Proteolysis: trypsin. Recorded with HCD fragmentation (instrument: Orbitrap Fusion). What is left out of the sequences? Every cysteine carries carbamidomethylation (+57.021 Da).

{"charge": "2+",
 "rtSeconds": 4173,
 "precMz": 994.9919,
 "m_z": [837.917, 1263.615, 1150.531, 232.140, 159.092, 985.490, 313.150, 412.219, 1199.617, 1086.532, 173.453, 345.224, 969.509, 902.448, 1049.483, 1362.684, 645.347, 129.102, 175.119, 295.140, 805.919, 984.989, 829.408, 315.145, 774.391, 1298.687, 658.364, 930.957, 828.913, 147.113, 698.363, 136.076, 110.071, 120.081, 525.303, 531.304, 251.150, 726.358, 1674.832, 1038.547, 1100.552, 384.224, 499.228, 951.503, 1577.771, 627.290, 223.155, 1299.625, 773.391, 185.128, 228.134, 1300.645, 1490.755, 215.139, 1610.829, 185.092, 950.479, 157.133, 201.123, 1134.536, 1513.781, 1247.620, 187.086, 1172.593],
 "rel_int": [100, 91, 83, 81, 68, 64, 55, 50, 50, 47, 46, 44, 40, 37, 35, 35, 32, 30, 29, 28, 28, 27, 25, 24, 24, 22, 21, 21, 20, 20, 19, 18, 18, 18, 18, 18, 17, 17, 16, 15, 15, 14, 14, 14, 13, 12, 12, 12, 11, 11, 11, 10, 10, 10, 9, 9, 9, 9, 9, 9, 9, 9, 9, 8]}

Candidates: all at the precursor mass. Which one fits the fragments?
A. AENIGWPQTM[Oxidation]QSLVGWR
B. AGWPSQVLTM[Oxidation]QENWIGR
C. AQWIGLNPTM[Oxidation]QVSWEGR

AGWPSQVLTM[Oxidation]QENWIGR, listed as B.

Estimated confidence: 99%
Annotation: y1 = 175.119, y2 = 232.140, y3 = 345.224, y4 = 531.304, y5 = 645.347, y6 = 774.391, y7 = 902.448, y8 = 1049.483, y9 = 1150.531, y10 = 1263.615, y11 = 1362.684, y12 = 1490.755, y13 = 1577.771, y14 = 1674.832, y14++ = 837.917, y15++ = 930.957, b3 = 315.145, b5 = 499.228, b6 = 627.290, b7 = 726.358, y8-CH4SO = 985.490, y9-CH4SO = 1086.532, y10-CH4SO = 1199.617, y11-CH4SO = 1298.687, y13-CH4SO = 1513.781, y14-CH4SO = 1610.829, y14-CH4SO++ = 805.919, y14-H2O++ = 828.913, y14-NH3++ = 829.408, a7 = 698.363, internal PS = 185.092, internal LT = 215.139, internal QV = 228.134, internal PSQ-H2O = 295.140, internal PSQ = 313.150, internal PSQV = 412.219, internal PSQVL = 525.303, imm(W) = 159.092